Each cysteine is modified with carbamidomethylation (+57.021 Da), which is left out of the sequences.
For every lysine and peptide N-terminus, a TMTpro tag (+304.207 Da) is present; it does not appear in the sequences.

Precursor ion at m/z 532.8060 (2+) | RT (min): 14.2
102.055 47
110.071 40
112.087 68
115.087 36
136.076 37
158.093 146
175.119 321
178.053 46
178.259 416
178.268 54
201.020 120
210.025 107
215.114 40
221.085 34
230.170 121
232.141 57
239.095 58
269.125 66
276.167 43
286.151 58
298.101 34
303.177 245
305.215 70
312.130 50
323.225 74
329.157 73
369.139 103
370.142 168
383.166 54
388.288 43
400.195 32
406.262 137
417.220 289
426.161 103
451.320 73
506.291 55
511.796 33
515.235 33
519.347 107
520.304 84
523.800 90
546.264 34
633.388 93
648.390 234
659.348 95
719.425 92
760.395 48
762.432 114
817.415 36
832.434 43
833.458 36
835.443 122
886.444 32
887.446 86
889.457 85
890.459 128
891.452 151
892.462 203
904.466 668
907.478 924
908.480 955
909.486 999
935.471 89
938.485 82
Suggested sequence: TIEANGR [confident, 99%]
Intensity explained: 21% | Bond coverage: 6 of 6 | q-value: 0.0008 | Protein's organism: Mus musculus | Observed mass: 1063.597 Da
Assigned peaks: 175.119 -> y1+ | 417.220 -> y4+ | 648.390 -> b3+ | 158.093 -> y1-NH3+ | 406.262 -> b1+ | 519.347 -> b2+ | 659.348 -> y6+ | 719.425 -> b4+ | 523.800 -> prec-H2O++ | 329.157 -> y3-NH3+ | 305.215 -> whole tag | 112.087 -> imm R-NH3 | 232.141 -> y2+ | 102.055 -> imm E | 215.114 -> y2-NH3+ | 546.264 -> y5+ | 400.195 -> y4-NH3+

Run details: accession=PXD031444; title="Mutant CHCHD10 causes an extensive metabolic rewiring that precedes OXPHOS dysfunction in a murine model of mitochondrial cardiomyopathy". Organism(s): Mus musculus. Sample conditions: material: heart. Cleavage enzyme: trypsin. Recorded with HCD fragmentation (instrument: Orbitrap Fusion Lumos).